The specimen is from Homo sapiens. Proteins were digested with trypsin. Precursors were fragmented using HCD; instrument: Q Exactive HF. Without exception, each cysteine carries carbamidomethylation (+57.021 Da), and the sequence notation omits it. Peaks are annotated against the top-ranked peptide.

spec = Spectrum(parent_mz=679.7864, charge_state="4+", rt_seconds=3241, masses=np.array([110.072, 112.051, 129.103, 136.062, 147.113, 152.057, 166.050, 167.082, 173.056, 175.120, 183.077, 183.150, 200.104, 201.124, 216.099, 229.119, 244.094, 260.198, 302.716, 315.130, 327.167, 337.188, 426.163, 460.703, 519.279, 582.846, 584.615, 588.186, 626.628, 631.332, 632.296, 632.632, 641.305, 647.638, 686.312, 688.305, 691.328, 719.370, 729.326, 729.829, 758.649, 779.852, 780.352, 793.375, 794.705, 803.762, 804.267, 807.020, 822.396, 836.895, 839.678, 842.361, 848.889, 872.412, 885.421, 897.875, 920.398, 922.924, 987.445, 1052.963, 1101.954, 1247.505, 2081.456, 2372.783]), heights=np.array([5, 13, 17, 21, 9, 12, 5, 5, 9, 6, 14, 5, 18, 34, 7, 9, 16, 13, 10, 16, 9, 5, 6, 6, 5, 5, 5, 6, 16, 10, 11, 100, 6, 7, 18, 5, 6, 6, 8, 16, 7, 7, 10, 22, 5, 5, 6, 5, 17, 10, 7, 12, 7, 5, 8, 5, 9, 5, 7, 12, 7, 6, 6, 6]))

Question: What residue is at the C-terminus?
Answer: Lysine, K.

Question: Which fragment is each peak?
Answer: y1 +K 147.113, y4 +EKD 519.279, y6 +GD 691.328, y9 +GGD 920.398, y9²⁺ 460.703, y15²⁺ 842.361, y19²⁺ 1101.954, y20³⁺ +A 758.649, y23³⁺ +DGA 839.678, b2 +AQ 200.104, b3 +D 315.130, y1-H2O 129.103, y12-H3PO4 1247.505, y13-H3PO4²⁺ 688.305, y15-H3PO4²⁺ 793.375, y16-NH3²⁺ 897.875, y17-H3PO4²⁺ 922.924, y18-H3PO4²⁺ 987.445, y19-H3PO4²⁺ 1052.963, b2-NH3 183.077, b5-NH3 426.163, internal DGA 244.094

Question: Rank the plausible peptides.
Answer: AQDGAAMEMQPLKS(ph)EEGGDGDEKDK (99%)

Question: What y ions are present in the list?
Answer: y1, y4, y6, y9, y15, y19, y20 and y23.

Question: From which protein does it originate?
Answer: Plasma membrane calcium-transporting ATPase 1 (ATP2B1, P20020), residues 325 to 349.

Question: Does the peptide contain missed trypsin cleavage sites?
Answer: 2 skipped, after K13 and K23.

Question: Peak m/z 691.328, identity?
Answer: You are looking at y6 at m/z 691.328, which corresponds to the last 6 residues (GDEKDK), charge 1+.